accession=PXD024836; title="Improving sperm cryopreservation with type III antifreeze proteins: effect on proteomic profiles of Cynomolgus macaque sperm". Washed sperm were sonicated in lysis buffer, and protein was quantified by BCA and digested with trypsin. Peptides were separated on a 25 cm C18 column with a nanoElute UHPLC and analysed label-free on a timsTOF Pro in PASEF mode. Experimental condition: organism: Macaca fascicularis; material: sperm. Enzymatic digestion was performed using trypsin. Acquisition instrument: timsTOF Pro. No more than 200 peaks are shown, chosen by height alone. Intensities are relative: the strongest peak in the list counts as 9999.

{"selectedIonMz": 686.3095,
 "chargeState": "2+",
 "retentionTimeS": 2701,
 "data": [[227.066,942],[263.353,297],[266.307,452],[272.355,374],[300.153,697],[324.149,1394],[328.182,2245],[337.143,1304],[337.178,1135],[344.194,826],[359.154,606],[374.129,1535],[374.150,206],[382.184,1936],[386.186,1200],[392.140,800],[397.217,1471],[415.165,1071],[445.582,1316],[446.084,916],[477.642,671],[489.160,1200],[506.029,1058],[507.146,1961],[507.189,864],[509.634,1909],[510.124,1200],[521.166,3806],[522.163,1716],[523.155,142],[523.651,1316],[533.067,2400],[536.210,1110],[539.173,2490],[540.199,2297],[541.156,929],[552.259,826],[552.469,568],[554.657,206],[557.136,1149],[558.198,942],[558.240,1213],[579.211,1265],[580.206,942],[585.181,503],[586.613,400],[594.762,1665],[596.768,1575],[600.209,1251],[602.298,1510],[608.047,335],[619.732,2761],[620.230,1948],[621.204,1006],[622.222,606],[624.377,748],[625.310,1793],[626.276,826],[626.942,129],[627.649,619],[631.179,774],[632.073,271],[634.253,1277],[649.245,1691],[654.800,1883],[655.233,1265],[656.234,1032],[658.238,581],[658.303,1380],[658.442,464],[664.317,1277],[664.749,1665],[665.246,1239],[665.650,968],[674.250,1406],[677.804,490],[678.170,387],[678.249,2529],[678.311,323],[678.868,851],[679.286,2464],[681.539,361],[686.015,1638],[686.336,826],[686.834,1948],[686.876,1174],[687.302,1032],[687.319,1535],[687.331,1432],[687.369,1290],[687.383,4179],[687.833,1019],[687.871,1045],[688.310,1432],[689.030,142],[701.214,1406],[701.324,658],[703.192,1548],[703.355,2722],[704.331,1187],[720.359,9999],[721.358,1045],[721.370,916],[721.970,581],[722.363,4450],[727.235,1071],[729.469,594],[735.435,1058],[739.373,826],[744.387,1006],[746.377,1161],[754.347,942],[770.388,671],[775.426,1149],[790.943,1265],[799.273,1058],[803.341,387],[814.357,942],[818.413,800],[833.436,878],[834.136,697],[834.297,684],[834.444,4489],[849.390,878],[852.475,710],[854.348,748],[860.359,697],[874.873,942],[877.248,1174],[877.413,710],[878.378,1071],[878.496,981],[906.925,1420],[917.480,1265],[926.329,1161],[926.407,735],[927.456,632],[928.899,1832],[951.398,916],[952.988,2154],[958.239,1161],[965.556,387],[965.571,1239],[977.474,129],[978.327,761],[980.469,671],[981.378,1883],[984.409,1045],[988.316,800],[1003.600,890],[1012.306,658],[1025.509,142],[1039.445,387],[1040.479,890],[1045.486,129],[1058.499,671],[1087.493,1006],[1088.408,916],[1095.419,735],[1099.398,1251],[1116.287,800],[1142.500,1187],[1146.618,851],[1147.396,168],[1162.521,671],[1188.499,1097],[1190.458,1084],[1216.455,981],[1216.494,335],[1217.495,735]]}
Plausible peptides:
  EDFM[Oxidation]LPAYVDR, probability 35%
Labelled peaks:
* 227.066 = b2-H2O
* 374.129 = b3-H2O
* 392.140 = b3
* 521.166 = b4-H2O
* 539.173 = b4
* 634.253 = b5-H2O
* 677.804 = prec-NH3^2+
* 678.311 = prec-NH3^2+ 13C
* 703.355 = y6-NH3
* 720.359 = y6
* 721.358 = y6 13C
* 833.436 = y7
* 980.469 = y8